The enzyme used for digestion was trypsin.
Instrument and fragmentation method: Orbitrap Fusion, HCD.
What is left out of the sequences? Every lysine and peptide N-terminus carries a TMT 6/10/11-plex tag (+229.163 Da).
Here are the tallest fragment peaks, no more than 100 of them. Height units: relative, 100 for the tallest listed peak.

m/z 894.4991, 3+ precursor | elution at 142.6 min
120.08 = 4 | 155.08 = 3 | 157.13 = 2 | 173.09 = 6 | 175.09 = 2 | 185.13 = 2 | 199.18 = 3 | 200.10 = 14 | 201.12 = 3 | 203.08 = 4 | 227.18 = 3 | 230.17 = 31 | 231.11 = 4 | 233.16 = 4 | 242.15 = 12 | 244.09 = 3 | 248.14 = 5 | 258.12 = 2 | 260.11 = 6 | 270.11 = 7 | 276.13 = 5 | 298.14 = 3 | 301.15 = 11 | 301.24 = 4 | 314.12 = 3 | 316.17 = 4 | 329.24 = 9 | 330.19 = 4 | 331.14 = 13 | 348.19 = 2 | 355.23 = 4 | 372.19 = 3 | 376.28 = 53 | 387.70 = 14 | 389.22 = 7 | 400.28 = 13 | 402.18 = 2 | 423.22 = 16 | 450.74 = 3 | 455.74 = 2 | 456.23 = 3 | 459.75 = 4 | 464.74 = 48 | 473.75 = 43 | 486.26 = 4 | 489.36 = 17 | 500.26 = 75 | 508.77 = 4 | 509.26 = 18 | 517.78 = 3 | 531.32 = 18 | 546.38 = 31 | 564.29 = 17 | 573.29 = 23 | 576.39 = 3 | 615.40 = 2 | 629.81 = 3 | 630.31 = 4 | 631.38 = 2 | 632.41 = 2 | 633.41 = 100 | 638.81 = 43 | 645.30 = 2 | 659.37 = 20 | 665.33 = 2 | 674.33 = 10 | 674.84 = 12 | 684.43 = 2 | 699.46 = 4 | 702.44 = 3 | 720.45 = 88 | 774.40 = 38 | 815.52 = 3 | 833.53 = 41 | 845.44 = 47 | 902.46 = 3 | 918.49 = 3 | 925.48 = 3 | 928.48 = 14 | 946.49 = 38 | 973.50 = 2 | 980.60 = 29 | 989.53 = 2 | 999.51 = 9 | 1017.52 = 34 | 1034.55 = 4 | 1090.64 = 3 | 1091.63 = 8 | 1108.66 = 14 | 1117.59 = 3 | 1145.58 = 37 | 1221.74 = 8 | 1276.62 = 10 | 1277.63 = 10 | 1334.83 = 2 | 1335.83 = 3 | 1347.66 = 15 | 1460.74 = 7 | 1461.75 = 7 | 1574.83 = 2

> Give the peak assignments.
633.41 = y4 | 720.45 = y5 | 376.28 = y1 | 845.44 = b6 | 833.53 = y6 | 946.49 = b7 | 774.40 = b5 | 1145.58 = b9 | 1017.52 = b8 | 230.17 = intact tag | 546.38 = y3 | 980.60 = y7 | 659.37 = b4 | 531.32 = b3 | 489.36 = y2 | 1347.66 = b11 | 928.48 = b7-H2O | 200.10 = internal-AQ | 1108.66 = y8 | 400.28 = b2 | 331.14 = internal-AMQ | 242.15 = internal-LQ | 301.15 = internal-TAQ | 1277.63 = b10 M+1 | 1276.62 = b10 | 999.51 = b8-H2O | 329.24 = b1 | 1221.74 = y9 | 1091.63 = y8-NH3 | 1461.75 = b12 M+1 | 389.22 = internal-LQF | 1460.74 = b12 | 260.11 = internal-MQ | 173.09 = internal-AT | 276.13 = internal-QF | 248.14 = internal-QF-CO | 203.08 = internal-AM | 316.17 = internal-MAL | 120.08 = immonium F | 301.24 = a1 | 355.23 = internal-LLQ | 1117.59 = a9 | 244.09 = internal-QD | 702.44 = y5-H2O | 201.12 = internal-IS | 227.18 = internal-LL | 199.18 = internal-LL-CO | 1090.64 = y8-H2O | 155.08 = internal-AT-H2O | 918.49 = a7 | 1335.83 = y10 M+1 | 815.52 = y6-H2O | 615.40 = y4-H2O | 185.13 = internal-AL | 1334.83 = y10 | 175.09 = internal-AM-CO | 348.19 = internal-FIS | 989.53 = a8 | 402.18 = internal-AQMA | 631.38 = a4 | 157.13 = internal-AL-CO

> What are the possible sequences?
* VAMQDATAQMALLQFISSGLK | secure

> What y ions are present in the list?
y1, y2, y3, y4, y5, y6, y7, y8, y9 and y10.

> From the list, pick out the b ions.
b1, b2, b3, b4, b5, b6, b7, b8, b9, b10, b11 and b12.

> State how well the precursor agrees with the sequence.
The calculated m/z equals 894.4972; accordingly, the error equals +2.1 ppm.